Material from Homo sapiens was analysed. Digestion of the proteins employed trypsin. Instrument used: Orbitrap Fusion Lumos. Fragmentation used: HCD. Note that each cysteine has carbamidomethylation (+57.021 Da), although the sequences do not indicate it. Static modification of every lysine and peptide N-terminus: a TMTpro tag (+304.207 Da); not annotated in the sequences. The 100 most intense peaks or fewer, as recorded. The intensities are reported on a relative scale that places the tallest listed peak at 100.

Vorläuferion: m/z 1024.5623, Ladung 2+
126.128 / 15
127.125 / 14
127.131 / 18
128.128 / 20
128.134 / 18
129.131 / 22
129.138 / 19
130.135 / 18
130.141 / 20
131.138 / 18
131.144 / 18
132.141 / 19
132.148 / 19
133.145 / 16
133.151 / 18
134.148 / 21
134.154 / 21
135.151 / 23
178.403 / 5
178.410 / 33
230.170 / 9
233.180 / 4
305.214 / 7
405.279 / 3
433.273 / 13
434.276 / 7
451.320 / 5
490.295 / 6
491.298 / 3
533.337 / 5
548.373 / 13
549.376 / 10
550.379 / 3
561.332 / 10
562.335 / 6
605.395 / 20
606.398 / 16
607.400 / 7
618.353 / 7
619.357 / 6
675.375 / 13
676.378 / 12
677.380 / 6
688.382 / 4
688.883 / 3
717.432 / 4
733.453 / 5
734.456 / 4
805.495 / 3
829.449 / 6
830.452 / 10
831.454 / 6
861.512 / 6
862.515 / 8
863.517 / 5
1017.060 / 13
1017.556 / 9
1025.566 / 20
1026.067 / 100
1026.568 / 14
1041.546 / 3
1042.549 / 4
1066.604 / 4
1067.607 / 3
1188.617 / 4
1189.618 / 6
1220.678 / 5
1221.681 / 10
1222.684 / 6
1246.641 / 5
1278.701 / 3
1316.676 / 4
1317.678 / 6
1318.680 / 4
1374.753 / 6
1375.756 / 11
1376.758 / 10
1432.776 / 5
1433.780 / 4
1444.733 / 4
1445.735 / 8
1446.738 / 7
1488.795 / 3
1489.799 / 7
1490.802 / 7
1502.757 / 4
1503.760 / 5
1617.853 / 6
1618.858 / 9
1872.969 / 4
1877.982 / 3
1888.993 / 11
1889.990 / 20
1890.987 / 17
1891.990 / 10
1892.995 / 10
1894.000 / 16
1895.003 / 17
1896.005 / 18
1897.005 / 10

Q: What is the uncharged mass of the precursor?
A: With 1.00728 as the proton mass, (m/z − 1.00728) × 2 = 2047.110 Da.

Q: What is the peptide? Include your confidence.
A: QGAGGPGPGGFGAQGPK
Confidence: 0.99
Could also be: none found

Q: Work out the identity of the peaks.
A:
reporter 126.128
reporter 127.125
reporter 127.131
reporter 128.128
reporter 128.134
reporter 129.131
reporter 129.138
reporter 130.135
reporter 130.141
reporter 131.138
reporter 131.144
reporter 132.141
reporter 132.148
reporter 133.145
reporter 133.151
reporter 134.148
reporter 134.154
reporter 135.151
cleaved tag 305.214
a1 405.279
b1 433.273
b1 13C 434.276
y1 451.320
b2 490.295
b2 13C 491.298
a3 533.337
y2 548.373
b3 561.332
b3 13C 562.335
y3 605.395
y3 13C 606.398
y3 13C2 607.400
b4 618.353
b5 675.375
y4 733.453
y4 13C 734.456
b7 829.449
y6 861.512